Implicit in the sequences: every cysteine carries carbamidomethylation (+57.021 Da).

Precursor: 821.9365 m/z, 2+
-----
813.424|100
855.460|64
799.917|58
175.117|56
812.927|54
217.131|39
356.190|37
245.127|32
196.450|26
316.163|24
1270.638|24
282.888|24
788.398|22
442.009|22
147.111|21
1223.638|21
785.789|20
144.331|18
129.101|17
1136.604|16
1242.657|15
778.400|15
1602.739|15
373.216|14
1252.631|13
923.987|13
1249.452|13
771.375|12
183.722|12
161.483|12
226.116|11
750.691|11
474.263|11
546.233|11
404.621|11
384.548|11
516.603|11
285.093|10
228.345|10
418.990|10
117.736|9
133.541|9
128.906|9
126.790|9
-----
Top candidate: PFASSAARPAAAATPTR
Estimated confidence: probable, 90%
Other possibilities: none
Chemical formula: C71H115N23O22
Calculated mass: 1641.8587 Da
Explained intensity: 55%
Backbone bonds with an ion: 6 of 16
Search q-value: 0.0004
Protein's organism: Sparus aurata
Residues whose order the peaks leave open: P1-F2, S4-R8, P9-A13, P15-T16
Assigned peaks: 175.12 (y1), 373.22 (y3), 474.26 (y4), 855.46 (y9), 245.13 (b2), 316.16 (b3), 788.40 (b8), 1270.64 (b14), 356.19 (y3-NH3), 1136.60 (y12-NH3), 1223.64 (y13-NH3), 771.38 (b8-NH3), 1252.63 (b14-H2O), 217.13 (a2), 812.93 (precursor-H2O^2+), 813.42 (precursor-NH3^2+)

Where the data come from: The material is from Sparus aurata. Sample conditions: material: skin mucus; treatment: hypoxia. Cleaved with trypsin. The spectra were recorded on Q Exactive.